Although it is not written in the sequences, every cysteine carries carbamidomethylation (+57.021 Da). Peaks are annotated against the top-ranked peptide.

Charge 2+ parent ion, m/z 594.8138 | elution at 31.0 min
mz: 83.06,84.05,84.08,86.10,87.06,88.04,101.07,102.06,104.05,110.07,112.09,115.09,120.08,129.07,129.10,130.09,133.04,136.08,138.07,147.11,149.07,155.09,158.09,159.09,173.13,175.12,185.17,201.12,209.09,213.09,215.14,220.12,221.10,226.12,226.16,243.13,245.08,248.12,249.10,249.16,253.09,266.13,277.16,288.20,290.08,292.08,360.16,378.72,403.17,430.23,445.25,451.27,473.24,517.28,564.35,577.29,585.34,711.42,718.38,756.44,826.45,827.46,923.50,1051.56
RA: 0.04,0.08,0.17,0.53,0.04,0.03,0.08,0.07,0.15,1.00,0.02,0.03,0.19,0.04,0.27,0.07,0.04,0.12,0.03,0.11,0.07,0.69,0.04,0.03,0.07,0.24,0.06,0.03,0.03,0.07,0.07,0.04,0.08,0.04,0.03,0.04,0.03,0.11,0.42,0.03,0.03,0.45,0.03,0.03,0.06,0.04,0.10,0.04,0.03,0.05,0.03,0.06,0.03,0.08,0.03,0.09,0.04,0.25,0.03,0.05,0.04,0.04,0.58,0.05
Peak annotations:
- 175.12: y1
- 288.20: y2
- 451.27: y3
- 564.35: y4
- 711.42: y5
- 826.45: y6
- 923.50: y7
- 1051.56: y8
- 266.13: b2
- 158.09: y1-17
- 517.28: y8-18^2
- 248.12: b2-18
- 249.10: b2-17
- 213.09: int PD
- 226.12: int QP
- 249.16: int IY-28
- 277.16: int IY
- 360.16: int PDF
- 473.24: int PDFI
- 84.05: imm Q-17
- 86.10: imm L/I
- 88.04: imm D
- 101.07: imm Q
- 110.07: imm H
- 112.09: imm R-17
- 120.08: imm F
- 136.08: imm Y
Candidate peptides:
1) HQPDFIYLR, probability 99%
Modified residues: none | Molecular formula: C56H81N15O14 | Precursor error: +3.6 ppm | Bond coverage: 8 of 8 | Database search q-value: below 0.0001 | Observed mass: 1187.613 Da

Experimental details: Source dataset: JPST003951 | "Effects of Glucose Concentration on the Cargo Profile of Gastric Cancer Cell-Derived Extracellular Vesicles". The specimen is from Mus musculus. Sample conditions: strain: GAN-KP gastric cancer cells; material: extracellular vesicles from conditioned medium. The digesting enzyme was trypsin. Instrument: Q Exactive.